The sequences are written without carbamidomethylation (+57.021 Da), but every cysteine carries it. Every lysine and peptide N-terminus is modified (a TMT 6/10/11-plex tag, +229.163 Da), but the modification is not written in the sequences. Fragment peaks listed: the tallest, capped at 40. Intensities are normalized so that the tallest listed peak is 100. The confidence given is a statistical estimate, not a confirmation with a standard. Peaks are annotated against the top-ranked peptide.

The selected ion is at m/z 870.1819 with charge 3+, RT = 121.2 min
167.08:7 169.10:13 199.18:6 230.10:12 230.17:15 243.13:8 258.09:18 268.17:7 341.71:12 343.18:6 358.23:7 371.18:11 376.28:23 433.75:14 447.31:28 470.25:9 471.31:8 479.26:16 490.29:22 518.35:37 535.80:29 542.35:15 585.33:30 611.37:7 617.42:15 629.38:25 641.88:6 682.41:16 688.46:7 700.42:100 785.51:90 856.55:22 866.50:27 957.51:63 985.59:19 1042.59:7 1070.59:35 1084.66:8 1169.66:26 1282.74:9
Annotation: y1 at 376.28, y2 at 447.31, y3 at 518.35, y4 at 617.42, y5 at 688.46, y6 at 785.51, y7 at 856.55, y8 at 985.59, y9 at 1084.66, b1 at 358.23, b2 at 471.31, b3 at 542.35, b4 at 629.38, b5 at 700.42, b7 at 957.51, b8 at 1070.59, b9 at 1169.66, b10 at 1282.74, b4-H2O at 611.37, b5-H2O at 682.41, a8 at 1042.59, internal AP at 169.10, internal PC-CO at 230.10, internal LE at 243.13, internal PC at 258.09, internal PAV at 268.17, internal PCI at 371.18, internal PCIV at 470.25, tag ion at 230.17
Likeliest peptide: QLASAPCIVLLEVEAPAVAAK, probability 99%
Chemical formula: C112[13C]8H204N26[15N]2O33S | Calculated mass: 2607.5075 Da | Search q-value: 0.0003 | Residues whose order the peaks leave open: P6-C7, L11-E12

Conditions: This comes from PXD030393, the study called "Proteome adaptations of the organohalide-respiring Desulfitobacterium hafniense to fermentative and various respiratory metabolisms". The sample analysed here came from Desulfitobacterium hafniense DCB-2. Sample conditions: strain: DCB-2; material: cells; extract: OFF-Gel peptide fraction; fraction: 03. The proteins underwent trypsin digestion. The instrument in this experiment was Orbitrap Fusion Lumos; ions were fragmented by HCD.